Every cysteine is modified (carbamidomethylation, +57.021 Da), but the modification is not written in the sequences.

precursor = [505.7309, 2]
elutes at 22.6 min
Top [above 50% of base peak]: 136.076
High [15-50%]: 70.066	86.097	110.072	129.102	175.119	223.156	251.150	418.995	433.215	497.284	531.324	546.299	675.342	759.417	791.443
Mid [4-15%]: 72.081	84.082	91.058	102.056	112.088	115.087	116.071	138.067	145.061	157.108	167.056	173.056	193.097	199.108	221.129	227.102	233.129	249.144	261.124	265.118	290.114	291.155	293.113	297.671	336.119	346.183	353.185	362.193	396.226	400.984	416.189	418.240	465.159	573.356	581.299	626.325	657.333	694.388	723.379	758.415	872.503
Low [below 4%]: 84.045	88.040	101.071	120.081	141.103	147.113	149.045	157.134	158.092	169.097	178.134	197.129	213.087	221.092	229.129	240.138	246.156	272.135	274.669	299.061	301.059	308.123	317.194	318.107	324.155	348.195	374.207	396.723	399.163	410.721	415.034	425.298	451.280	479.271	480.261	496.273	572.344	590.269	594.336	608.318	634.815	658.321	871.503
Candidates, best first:
1) DGYEISGNR [high]
Chemical formula: C41H63N13O17
Calculated monoisotopic mass: 1009.4465 Da
Mass error: +0.8 ppm
Source protein: TIGR02453 family protein (FRAAL1804, Q0RPS5)
Position in protein: 140-148
Precursor neutral mass: 1009.447 Da
Order not fixed by the main ion series: D1-G2, G7-N8
Fragment assignments: 84.045 (immonium E-H2O); 86.097 (immonium L/I); 88.040 (a1); 102.056 (immonium E); 112.088 (immonium R-NH3); 136.076 (immonium Y); 145.061 (a2); 157.108 (y1-H2O); 158.092 (y1-NH3); 173.056 (b2); 175.119 (y1); 272.135 (y2-NH3); 308.123 (a3); 318.107 (b3-H2O); 336.119 (b3); 346.183 (y3); 416.189 (y4-NH3); 433.215 (y4); 465.159 (b4); 546.299 (y5); 657.333 (y6-H2O); 658.321 (y6-NH3); 675.342 (y6)

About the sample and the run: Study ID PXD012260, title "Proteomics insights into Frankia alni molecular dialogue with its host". The sample was obtained from Frankia alni ACN14a. Enzyme used for proteolysis: trypsin. Measured on Q Exactive.